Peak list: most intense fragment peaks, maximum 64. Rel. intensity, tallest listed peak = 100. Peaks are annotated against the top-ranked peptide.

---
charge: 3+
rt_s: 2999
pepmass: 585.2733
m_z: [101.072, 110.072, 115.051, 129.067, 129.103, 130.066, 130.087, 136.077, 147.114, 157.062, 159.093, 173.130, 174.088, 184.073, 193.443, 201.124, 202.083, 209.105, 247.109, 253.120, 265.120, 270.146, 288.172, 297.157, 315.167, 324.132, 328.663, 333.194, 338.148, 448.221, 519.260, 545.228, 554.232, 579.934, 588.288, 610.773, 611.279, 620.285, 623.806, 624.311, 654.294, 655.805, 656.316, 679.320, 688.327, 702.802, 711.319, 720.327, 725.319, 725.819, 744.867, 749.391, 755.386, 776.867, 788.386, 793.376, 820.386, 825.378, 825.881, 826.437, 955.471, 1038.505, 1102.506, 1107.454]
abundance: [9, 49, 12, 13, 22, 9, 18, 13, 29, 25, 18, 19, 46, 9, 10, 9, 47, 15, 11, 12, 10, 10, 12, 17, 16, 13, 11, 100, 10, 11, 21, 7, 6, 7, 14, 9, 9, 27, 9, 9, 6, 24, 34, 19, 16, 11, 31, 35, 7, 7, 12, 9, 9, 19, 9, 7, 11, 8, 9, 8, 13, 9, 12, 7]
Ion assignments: y1+ +K = 147.114; y2+ +W = 333.194; y3+ +D = 448.221; y4+ +A = 519.260; y5+ +H = 656.316; y5++ = 328.663; y6+ +V = 755.386; y8+ +EA = 955.471; y9+ +M(+15.99) = 1102.506; y10++ +H = 620.285; y11++ +A = 655.805; y12++ +E = 720.327; y13++ +I = 776.867; y14++ +S = 820.386; b2+ +NS = 202.083; b3+ +I = 315.167; b13++ = 711.319; y1-H2O+ = 129.103; y1-NH3+ = 130.087; y9-CH4SO+ = 1038.505; y10-CH4SO++ = 588.288; y10-H2O++ = 611.279; y11-CH4SO++ = 623.806; y12-CH4SO++ = 688.327; y13-CH4SO++ = 744.867; y14-CH4SO++ = 788.386; b2-H2O+ = 184.073; b3-H2O+ = 297.157; b13-NH3++ = 702.802; a2+ = 174.088; internal SI-CO = 173.130; internal SI = 201.124; internal AH = 209.105; internal HAD = 324.132; internal EAH = 338.148; imm(H) = 110.072; imm(W) = 159.093; y11-CH4SO++ 13C = 624.311
ID: NSIEAHM(+15.99)EAVHADWK
P(correct): 99%
Close rivals: -
PTMs: oxidation on M7; Chemical formula: C75H112N22O25S; Mass error: +5.2 ppm; Explained intensity: 75%; Source protein: Periplakin (PPL, O60437); Precursor neutral mass: 1752.798 Da; Order not shown by the fragments: E8-A9

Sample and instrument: The origin of the sample is Homo sapiens. Recorded for this sample: material: saliva; clinical group: healthy; fraction: 4. Peptides were generated by digestion with trypsin. Tandem mass spectra were obtained by HCD.